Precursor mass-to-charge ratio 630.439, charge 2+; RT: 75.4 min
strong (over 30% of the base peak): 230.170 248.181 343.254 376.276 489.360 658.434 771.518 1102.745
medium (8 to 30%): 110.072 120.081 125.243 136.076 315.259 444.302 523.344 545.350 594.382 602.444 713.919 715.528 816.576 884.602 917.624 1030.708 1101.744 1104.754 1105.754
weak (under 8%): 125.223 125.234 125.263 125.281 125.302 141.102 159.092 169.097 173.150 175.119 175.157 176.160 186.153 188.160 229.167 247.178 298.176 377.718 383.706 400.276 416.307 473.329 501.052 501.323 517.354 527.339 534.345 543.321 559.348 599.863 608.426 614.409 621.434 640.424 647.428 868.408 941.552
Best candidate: (tmt)-LTTLLLK(tmt)
Estimated confidence: almost certain
Monoisotopic mass: 1258.8630 Da | Explained intensity: 53% | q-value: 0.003 | Precursor neutral mass: 1258.863 Da | Order not shown by the fragments: none
Annotated peaks: 376.276 -> y1 | 489.360 -> y2 | 602.444 -> y3 | 715.528 -> y4 | 816.576 -> y5 | 917.624 -> y6 | 343.254 -> b1 | 444.302 -> b2 | 545.350 -> b3 | 658.434 -> b4 | 771.518 -> b5 | 884.602 -> b6 | 400.276 -> y5-NH3^2 | 527.339 -> b3-H2O | 640.424 -> b4-H2O | 315.259 -> a1 | 416.307 -> a2 | 517.354 -> a3 | 621.434 -> precursor-H2O^2 | 230.170 -> tag ion

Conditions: Derived from Gadus morhua. The sample: material: liver. Proteolytic enzyme: trypsin. For these measurements the instrument was Q Exactive and fragmentation was done by HCD.